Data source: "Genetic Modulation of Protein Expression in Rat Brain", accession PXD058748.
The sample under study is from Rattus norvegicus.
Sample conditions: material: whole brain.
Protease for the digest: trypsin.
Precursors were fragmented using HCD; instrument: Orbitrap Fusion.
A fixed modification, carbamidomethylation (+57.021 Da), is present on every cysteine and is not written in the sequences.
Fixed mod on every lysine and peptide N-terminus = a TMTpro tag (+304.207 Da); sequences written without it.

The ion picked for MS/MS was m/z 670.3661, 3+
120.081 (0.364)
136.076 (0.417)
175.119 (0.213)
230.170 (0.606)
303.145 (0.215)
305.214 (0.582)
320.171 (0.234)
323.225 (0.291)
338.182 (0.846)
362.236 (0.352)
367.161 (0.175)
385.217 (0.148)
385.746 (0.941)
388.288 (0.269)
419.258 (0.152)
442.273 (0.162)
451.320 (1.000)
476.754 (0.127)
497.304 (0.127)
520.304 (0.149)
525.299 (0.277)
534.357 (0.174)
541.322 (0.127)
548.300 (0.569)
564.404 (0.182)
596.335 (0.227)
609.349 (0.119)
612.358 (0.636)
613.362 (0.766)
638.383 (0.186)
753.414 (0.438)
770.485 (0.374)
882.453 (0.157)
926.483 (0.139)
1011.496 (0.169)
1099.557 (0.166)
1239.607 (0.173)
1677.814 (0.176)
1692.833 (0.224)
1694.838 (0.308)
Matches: {"GYLDEELDYRK": "99%"}
Mods: only the fixed ones | Molecular formula: C78[13C]14H143N17[15N]4O28 | Monoisotopic mass: 2008.0763 Da | Matched intensity: 40% | Backbone bonds with an ion: 8 of 10 | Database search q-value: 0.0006 | From protein: Janus kinase and microtubule interacting protein 3 (Jakmip3, D3ZXX4) | Organism: Rattus norvegicus | Observed mass: 2008.076 Da | Order taken from the database: L7-D8, Y9-R10
Peak annotations:
| m/z | ion |
|---|---|
| 136.076 | Imm-Y |
| 305.214 | intact tag |
| 362.236 | b1 |
| 385.746 | y3²⁺ |
| 451.320 | y1 |
| 497.304 | a2 |
| 525.299 | b2 |
| 638.383 | b3 |
| 753.414 | b4 |
| 770.485 | y3 |
| 882.453 | b5 |
| 1011.496 | b6 |
| 1239.607 | b8 |